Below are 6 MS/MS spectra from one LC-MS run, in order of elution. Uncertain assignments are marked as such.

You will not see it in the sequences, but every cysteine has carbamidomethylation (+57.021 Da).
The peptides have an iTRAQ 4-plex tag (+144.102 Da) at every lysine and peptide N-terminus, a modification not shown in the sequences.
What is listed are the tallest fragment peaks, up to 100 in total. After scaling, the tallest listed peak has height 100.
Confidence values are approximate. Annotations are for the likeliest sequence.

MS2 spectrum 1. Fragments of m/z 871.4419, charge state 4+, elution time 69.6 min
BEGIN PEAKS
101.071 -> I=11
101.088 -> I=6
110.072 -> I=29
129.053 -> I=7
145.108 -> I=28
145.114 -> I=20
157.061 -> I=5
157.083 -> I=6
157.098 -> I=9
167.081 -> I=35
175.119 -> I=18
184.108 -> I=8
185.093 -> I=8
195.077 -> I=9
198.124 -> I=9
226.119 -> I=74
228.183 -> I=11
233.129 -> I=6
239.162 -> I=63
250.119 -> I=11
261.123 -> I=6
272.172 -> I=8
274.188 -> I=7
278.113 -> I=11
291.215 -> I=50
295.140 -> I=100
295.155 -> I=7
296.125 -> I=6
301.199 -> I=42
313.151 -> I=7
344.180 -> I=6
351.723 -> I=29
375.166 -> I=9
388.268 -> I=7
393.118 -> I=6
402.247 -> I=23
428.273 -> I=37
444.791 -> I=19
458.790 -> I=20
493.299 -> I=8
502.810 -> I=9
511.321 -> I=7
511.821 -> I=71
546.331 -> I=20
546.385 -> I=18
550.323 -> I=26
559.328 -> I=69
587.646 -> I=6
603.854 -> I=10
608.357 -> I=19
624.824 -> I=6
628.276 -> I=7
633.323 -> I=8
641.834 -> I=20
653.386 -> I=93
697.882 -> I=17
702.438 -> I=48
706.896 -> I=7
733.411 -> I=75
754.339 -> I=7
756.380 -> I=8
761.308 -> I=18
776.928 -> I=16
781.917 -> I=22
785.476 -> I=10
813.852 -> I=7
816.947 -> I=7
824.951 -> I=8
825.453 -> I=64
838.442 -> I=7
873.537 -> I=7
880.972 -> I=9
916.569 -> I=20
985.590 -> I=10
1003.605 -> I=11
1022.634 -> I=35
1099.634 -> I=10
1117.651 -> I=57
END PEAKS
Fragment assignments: Imm-Q = 101.071; Imm-H = 110.072; tag ion = 145.108; internal-PS-CO = 157.098; internal-PS-H2O = 167.081; internal-PS = 185.093; internal-PQ-CO = 198.124; internal-PQ = 226.119; internal-PY-CO = 233.129; internal-YN-CO = 250.119; internal-PY = 261.123; y1-NH3 = 274.188; internal-YN = 278.113; y1 = 291.215; internal-QPS-H2O = 295.140; internal-QPS = 313.151; b4(2+) = 351.723; internal-PYN = 375.166; internal-PQS[+79.9663] = 393.118; b5(2+) = 402.247; y2 = 428.273; b6(2+) = 458.790; b7-H2O(2+) = 493.299; y6(2+) = 511.821; y7-H3PO4(2+) = 546.331; b8-H2O(2+) = 550.323; b8(2+) = 559.328; y4 = 653.386; b4 = 702.438; y10-H3PO4(2+) = 733.411; y11-H3PO4(2+) = 776.928; b5-H2O = 785.476; y12-H3PO4(2+) = 825.453; b6 = 916.569; b7-H2O = 985.590; b7 = 1003.605; y6 = 1022.634; b8-H2O = 1099.634; b8 = 1117.651
Candidate peptides:
1. AVKDTLSNPQS[+79.9663]PQPSPYNS[+79.9663]PKPQHK at M+1 (0.95)
Monoisotopic mass: 3480.7291 Da; Source protein: E3 ubiquitin-protein ligase NEDD4-like (Nedd4l, Q8CFI0); Measured neutral mass: 3481.738 Da (M+1 peak); Order not fixed by the main ion series: A1-D4, P9-S19, P20-K21, P22-Q23

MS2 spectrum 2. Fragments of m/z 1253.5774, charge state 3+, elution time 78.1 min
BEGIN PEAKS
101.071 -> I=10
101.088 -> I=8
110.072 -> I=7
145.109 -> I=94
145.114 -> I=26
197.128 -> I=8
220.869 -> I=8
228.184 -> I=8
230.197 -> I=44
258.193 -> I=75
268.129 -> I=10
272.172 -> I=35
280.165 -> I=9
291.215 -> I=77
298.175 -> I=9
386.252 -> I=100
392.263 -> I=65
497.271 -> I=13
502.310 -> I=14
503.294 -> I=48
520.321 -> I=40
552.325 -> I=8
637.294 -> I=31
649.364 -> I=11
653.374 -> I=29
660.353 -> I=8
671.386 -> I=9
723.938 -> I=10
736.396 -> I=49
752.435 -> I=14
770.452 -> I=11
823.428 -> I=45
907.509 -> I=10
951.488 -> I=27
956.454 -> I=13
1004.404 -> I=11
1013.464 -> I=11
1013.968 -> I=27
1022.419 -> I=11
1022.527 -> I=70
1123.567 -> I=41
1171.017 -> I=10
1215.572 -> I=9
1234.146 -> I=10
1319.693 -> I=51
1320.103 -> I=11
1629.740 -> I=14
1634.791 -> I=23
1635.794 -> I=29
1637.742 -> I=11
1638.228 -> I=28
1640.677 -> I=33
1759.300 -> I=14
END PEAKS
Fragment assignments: Imm-Q = 101.071; Imm-H = 110.072; tag ion = 145.109; internal-PV = 197.128; a1 = 230.197; b1 = 258.193; internal-PVT-H2O = 280.165; y1 = 291.215; internal-PVT = 298.175; b2 = 386.252; y2 = 392.263; internal-PVTAQ = 497.271; y3-H2O = 502.310; y3-NH3 = 503.294; y3 = 520.321; b4-H2O = 552.325; internal-PSTVHD = 637.294; y4 = 649.364; b5-H2O = 653.374; y11(2+) = 660.353; b5 = 671.386; y5 = 736.396; b6-H2O = 752.435; b6 = 770.452; y6 = 823.428; b7 = 907.509; y7 = 951.488; b17-H3PO4(2+) = 1013.464; b17-H3PO4(2+) iso1 = 1013.968; y9 = 1123.567; b20-H3PO4(2+) = 1171.017; y11 = 1319.693; y14 = 1634.791; y14 iso1 = 1635.794; y29-H3PO4(2+) = 1637.742
Candidate peptides:
1. LQPSTVHDYRQEEGGS[+79.9663]DGEEPVTAQSSEQTK at M+1 (0.95)
Monoisotopic mass: 3756.6996 Da; Source protein: Dystonin (Dst, Q91ZU6); Measured neutral mass: 3757.710 Da (M+1 peak); Order not fixed by the main ion series: P3-T5, D8-D17, G18-E20, P21-V22, T23-A24

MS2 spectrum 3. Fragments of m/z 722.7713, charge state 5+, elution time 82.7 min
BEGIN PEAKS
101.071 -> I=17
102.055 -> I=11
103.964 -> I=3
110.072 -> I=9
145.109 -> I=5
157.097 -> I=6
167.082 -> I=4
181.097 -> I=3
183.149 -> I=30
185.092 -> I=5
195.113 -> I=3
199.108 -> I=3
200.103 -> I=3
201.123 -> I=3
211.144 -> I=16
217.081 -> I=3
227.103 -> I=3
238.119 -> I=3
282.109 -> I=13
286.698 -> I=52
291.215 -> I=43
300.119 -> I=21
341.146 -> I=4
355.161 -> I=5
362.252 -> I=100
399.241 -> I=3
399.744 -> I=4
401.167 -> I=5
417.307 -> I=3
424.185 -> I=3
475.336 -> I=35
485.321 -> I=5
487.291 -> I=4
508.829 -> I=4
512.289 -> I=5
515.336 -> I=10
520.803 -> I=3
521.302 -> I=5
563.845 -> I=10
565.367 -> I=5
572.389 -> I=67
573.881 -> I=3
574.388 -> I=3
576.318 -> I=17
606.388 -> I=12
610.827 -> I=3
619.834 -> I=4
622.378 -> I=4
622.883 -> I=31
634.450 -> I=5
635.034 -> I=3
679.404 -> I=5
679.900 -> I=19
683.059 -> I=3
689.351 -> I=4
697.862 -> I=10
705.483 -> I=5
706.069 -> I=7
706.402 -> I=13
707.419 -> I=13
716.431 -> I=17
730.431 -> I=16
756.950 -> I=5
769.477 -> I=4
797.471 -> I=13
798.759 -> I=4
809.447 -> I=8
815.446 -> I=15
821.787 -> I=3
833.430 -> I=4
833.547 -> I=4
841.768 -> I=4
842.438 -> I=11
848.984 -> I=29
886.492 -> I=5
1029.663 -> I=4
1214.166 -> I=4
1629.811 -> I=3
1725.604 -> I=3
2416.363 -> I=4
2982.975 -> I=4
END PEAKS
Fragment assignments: Imm-Q = 101.071; Imm-E = 102.055; tag ion = 145.109; y1 = 291.215; b6(2+) = 399.241; b6(2+) iso1 = 399.744; b8(2+) = 512.289; y7(2+) = 515.336; b9(2+) = 576.318; y9-H3PO4(2+) = 606.388; b10-H2O(2+) = 610.827; b10(2+) = 619.834; y3 = 634.450; b12-H2O(2+) = 697.862; y4 = 705.483; y11-H3PO4(2+) = 707.419; y12-H3PO4(2+) = 756.950; a6 = 769.477; b6 = 797.471; y5 = 833.547; y7 = 1029.663
Candidate peptides:
1. ARPSQLPEQSSSAQQNGSVSDIS[+79.9663]PVQAAKK at M+2 (0.80)
Measured neutral mass: 3608.820 Da (M+2 peak)

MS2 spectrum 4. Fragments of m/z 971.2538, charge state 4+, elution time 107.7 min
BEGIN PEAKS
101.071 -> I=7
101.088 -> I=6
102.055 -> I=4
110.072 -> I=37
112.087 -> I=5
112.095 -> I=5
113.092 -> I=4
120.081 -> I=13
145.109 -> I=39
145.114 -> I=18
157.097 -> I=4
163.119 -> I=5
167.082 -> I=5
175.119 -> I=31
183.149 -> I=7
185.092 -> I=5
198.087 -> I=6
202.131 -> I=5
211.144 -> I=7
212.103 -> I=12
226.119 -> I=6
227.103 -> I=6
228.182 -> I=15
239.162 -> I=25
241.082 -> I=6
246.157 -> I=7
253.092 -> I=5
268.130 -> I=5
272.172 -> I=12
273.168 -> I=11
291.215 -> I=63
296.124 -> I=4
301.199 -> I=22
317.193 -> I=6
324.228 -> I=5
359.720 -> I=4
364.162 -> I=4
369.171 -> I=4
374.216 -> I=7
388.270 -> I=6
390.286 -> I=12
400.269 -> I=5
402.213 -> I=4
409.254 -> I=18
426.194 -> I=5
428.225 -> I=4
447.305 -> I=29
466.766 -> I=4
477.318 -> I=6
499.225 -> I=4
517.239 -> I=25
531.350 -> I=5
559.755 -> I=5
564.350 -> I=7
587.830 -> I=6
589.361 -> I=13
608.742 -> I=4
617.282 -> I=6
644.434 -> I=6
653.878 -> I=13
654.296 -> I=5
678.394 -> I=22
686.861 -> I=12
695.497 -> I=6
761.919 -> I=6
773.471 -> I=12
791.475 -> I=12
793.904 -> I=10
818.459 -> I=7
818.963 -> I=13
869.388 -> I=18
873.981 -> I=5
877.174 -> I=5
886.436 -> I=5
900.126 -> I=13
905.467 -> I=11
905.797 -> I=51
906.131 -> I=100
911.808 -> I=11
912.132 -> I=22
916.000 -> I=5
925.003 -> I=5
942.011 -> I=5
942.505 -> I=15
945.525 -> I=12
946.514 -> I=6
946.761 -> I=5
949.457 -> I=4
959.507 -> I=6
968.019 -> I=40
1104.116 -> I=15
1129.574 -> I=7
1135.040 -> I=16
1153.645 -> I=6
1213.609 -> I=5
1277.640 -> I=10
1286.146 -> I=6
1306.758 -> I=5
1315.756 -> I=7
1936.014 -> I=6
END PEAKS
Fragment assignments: Imm-E = 102.055; Imm-H = 110.072; tag ion = 145.109; y3(2+) = 239.162; b1 = 246.157; y1 = 291.215; internal-PLL = 324.228; y2 = 390.286; b3-H3PO4 = 402.213; y3 = 477.318; b4-H3PO4 = 517.239; y4 = 564.350; y8(2+) = 589.361; y9(2+) = 653.878; b5-H3PO4 = 654.296; y5 = 678.394; internal-PLLVK = 695.497; y11(2+) = 761.919; y6-H2O = 773.471; y6 = 791.475; y12(2+) = 818.459; y12(2+) iso1 = 818.963; b7-H3PO4 = 869.388; y20(3+) = 877.174; b15-H3PO4(2+) = 925.003; parent-H3PO4(4+) = 946.514; parent-H3PO4(4+) iso1 = 946.761; y15-NH3(2+) = 959.507; y15(2+) = 968.019; y16(2+) = 1104.116; y17(2+) = 1153.645; y9 = 1306.758
Candidate peptides:
1. TSS[+79.9663]DHTNPTSPLLVKPSDLSEENKINSSVK at M+1 (0.45)
2. TS[+79.9663]SDHTNPTSPLLVKPSDLSEENKINSSVK at M+1 (0.45)
Source protein: RalBP1-associated Eps domain-containing protein 1 (Reps1, O54916); Measured neutral mass: 3880.986 Da (M+1 peak)

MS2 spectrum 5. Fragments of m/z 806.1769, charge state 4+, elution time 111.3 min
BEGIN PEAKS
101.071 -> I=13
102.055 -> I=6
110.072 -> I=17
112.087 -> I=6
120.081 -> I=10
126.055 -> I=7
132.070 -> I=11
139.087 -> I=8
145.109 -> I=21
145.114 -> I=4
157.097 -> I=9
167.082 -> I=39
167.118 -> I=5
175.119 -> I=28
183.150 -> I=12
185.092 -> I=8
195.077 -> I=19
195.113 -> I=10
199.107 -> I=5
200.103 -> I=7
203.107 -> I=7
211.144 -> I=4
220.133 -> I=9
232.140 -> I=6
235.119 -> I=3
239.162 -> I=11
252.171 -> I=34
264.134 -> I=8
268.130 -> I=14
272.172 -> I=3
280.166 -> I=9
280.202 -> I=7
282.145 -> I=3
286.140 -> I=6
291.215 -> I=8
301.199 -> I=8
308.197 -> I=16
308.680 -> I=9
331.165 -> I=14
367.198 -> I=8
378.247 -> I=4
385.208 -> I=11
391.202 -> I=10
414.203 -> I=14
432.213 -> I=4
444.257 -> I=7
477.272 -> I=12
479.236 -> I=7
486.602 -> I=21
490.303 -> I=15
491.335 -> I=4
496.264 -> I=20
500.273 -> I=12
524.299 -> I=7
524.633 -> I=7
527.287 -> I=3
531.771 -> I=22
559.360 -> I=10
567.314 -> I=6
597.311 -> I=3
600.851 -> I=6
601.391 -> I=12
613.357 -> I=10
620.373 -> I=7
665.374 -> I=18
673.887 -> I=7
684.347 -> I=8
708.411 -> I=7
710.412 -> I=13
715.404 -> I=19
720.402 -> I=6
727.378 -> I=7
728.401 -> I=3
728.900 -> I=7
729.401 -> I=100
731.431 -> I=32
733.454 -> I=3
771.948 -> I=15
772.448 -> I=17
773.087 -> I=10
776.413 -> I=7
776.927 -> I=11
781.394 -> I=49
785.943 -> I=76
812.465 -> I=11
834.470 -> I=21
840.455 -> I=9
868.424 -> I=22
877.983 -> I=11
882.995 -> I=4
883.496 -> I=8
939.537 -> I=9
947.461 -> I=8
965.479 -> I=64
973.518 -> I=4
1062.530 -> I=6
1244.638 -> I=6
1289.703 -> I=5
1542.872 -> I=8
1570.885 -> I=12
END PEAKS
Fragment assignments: Imm-Q = 101.071; Imm-E = 102.055; Imm-H = 110.072; Imm-R-NH3 = 112.087; tag ion = 145.109; internal-PS-CO = 157.097; internal-PS-H2O = 167.082; internal-PP-CO = 167.118; y1 = 175.119; internal-LP-CO = 183.150; internal-PS = 185.092; internal-PP = 195.113; internal-TP = 199.107; internal-LP = 211.144; internal-PH = 235.119; internal-PPS-H2O = 264.134; internal-PST-H2O = 268.130; internal-PPS = 282.145; internal-PST = 286.140; internal-LPP = 308.197; y7(2+) = 391.202; y4-NH3 = 479.236; b10(3+) = 486.602; y4 = 496.264; b11(3+) = 524.299; b11(3+) iso1 = 524.633; y10(2+) = 531.771; y5 = 597.311; b8(2+) = 600.851; b9(2+) = 665.374; y6 = 684.347; b10-H2O(2+) = 720.402; b10(2+) = 729.401; b4 = 731.431; y15-H3PO4(2+) = 776.413; y7 = 781.394; b11(2+) = 785.943; b12(2+) = 834.470; y8 = 868.424; b13(2+) = 882.995; b13(2+) iso1 = 883.496; b14(2+) = 939.537; y9-H2O = 947.461; y9 = 965.479; y10 = 1062.530; y12-H3PO4 = 1244.638; b11 = 1570.885
Candidate peptides:
1. AKQDLRAEEQLPPLLS[+79.9663]PPSPSTPHSR at M+2 (0.99)
Monoisotopic mass: 3218.6693 Da; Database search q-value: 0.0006; Measured neutral mass: 3220.678 Da (M+2 peak); Order not fixed by the main ion series: A1-D4, L5-E8, L15-S16, P23-S25

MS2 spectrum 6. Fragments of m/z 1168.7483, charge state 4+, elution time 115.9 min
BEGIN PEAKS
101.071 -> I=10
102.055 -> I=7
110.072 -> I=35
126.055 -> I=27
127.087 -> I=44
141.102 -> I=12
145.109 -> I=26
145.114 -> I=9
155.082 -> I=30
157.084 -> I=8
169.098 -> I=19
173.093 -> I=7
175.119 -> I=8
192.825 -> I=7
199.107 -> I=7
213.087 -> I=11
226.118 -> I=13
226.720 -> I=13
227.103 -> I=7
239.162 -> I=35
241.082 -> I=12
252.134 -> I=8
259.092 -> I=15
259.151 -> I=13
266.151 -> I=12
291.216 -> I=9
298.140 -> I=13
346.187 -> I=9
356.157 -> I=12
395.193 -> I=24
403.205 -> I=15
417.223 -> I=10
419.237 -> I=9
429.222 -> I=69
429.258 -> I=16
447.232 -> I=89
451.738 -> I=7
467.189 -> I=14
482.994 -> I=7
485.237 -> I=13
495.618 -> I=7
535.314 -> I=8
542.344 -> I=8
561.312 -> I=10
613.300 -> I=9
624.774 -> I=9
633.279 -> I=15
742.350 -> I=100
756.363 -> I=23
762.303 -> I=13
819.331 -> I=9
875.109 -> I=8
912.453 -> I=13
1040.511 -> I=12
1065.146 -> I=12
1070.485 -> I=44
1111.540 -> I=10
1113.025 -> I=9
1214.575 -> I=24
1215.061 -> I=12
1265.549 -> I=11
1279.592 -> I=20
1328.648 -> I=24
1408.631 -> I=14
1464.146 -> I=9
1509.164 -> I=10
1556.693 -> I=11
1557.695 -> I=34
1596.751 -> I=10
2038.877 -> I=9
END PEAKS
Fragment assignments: Imm-Q = 101.071; Imm-E = 102.055; Imm-H = 110.072; internal-GP-CO = 127.087; internal-PA-CO = 141.102; tag ion = 145.109; internal-GP = 155.082; internal-PA = 169.098; internal-TP = 199.107; internal-PD = 213.087; internal-EP = 227.103; internal-EE-H2O = 241.082; internal-GPP = 252.134; internal-EE = 259.092; b1 = 259.151; internal-PPA = 266.151; internal-PAE = 298.140; b2 = 346.187; internal-PPAE = 395.193; a3 = 419.237; b3-H2O = 429.222; b3 = 447.232; y4 = 485.237; b5-H3PO4 = 613.300; b6-H3PO4 = 742.350; y6 = 756.363; y8 = 912.453; y9 = 1040.511; y28(3+) = 1070.485; y10 = 1111.540; y19-NH3(2+) = 1113.025; y21(2+) = 1214.575; y25-NH3(2+) = 1464.146; y27(2+) = 1556.693
Candidate peptides:
1. NSTPS[+79.9663]EPDS[+79.9663]GQGPPAEEEEGEEEAAKEEAEAQGVRDHESL at M+2 (0.85)
Monoisotopic mass: 4668.9382 Da; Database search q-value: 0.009; Source protein: Hepatoma-derived growth factor (Hdgf, P51859); Measured neutral mass: 4670.964 Da (M+2 peak); Order not fixed by the main ion series: P4-G12, P14-E19, G20-E30, G33-V34, R35-D36, H37-L40

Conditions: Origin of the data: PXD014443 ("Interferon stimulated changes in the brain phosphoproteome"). Sample organism: Mus musculus. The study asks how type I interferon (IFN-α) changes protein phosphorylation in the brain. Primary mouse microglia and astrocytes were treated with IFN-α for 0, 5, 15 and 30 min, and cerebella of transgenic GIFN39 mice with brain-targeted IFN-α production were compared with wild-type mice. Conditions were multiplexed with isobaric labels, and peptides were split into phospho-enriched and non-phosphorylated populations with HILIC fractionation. For digestion, trypsin was used. Acquired on Q Exactive.